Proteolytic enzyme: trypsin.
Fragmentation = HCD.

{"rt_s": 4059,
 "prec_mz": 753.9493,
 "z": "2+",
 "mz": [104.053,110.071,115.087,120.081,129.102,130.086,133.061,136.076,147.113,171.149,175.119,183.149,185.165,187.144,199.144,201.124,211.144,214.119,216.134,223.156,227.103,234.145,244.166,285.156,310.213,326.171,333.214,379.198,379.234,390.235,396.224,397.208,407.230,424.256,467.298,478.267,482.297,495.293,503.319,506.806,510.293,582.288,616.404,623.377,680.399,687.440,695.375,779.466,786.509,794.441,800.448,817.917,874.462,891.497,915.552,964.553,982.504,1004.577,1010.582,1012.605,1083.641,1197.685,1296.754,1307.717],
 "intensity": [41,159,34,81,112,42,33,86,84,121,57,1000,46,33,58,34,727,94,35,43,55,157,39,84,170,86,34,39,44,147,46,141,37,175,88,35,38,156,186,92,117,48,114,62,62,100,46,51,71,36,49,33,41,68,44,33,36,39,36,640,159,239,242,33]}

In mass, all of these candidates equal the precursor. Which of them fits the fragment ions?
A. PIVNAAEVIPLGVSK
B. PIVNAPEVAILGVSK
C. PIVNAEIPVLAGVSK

B
The matched b and y ions number 17 for A, 20 for B and 13 for C.

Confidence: 99%
Peak identities: 147.113 y1 | 234.145 y2 | 333.214 y3 | 390.235 y4 | 503.319 y5 | 616.404 y6 | 687.440 y7 | 786.509 y8 | 915.552 y9 | 1012.605 y10 | 506.806 y10^2+ | 1083.641 y11 | 1197.685 y12 | 1296.754 y13 | 211.144 b2 | 310.213 b3 | 424.256 b4 | 495.293 b5 | 891.497 b9 | 1004.577 b10 | 129.102 y1-H2O | 130.086 y1-NH3 | 216.134 y2-H2O | 407.230 b4-NH3 | 478.267 b5-NH3 | 874.462 b9-NH3 | 183.149 a2 | 467.298 a5 | 214.119 internal VN | 227.103 internal PE | 285.156 internal VNA | 326.171 internal PEV | 397.208 internal APEV | 510.293 internal PEVAI | 623.377 internal PEVAIL